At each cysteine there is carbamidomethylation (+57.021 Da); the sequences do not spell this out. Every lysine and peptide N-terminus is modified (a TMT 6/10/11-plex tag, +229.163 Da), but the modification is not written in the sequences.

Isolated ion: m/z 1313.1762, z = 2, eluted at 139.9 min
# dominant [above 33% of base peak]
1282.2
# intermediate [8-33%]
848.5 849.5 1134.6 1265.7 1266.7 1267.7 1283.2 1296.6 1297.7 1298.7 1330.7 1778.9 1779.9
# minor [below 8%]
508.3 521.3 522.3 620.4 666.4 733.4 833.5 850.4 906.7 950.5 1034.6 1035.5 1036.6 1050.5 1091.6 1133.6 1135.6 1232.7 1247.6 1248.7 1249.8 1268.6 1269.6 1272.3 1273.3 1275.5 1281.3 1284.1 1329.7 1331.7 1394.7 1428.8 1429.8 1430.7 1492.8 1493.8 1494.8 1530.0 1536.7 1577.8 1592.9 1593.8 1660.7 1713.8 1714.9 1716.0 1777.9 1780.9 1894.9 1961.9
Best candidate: YQVLDGEVYPPSVEQASVLM(+15.99)R
Chance of being right: 90%
Modified residues: oxidation on M20 | Calculated mass: 2624.3359 Da | Mass error: +0.7 ppm | Matched intensity: 14% | Bonds covered: 7 of 20 | Species: Mus musculus | Precursor neutral mass: 2624.338 Da
Assigned peaks: b2 (521.3) | b4 (733.4) | b5 (848.5) | b7 (1034.6) | b8 (1133.6) | b9 (1296.6) | y12 (1329.7) | y13 (1492.8) | b12 (1577.8)

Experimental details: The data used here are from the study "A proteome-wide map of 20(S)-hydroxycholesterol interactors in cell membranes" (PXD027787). Origin (species): Mus musculus. Peptides were generated by digestion with trypsin. Tandem mass spectra were obtained by CID. Fragment m/z values are accurate only to about 0.5.